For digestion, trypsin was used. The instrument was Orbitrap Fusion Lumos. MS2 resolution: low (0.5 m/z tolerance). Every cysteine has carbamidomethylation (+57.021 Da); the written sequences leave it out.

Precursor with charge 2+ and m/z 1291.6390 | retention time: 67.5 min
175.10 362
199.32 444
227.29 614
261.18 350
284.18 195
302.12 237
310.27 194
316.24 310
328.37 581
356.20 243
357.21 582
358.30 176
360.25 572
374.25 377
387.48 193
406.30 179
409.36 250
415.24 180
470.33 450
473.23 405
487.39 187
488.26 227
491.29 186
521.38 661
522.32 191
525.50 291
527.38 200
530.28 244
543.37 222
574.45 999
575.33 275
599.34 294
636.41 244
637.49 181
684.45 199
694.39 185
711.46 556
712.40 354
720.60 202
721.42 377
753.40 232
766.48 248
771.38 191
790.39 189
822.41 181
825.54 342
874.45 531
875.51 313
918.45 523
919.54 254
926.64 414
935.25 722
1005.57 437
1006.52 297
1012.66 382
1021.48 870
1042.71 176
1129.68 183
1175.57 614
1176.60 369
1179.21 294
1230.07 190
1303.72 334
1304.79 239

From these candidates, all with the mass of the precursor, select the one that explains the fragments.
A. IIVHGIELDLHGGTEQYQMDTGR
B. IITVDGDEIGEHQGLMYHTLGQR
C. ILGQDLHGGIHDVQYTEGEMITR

B, which is IITVDGDEIGEHQGLMYHTLGQR. How many b and y ions does each candidate match? 3 for A, 15 for B and 6 for C.

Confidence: 99%
Peak assignments: y(1) 175.10, y(3) 360.25, y(4) 473.23, y(5) 574.45, y(6) 711.46, y(7) 874.45, y(8) 1005.57, y(10) 1175.57, y(11) 1303.72, y(16)^2 935.25, y(18)^2 1021.48, b(2) 227.29, b(3) 328.37, b(6) 599.34, y(6)-NH3 694.39, b(3)-H2O 310.27, b(4)-H2O 409.36, b(8)-H2O 825.54, a(2) 199.32, y(5) 13C 575.33, y(7) 13C 875.51, y(8) 13C 1006.52, y(10) 13C 1176.60, y(11) 13C 1304.79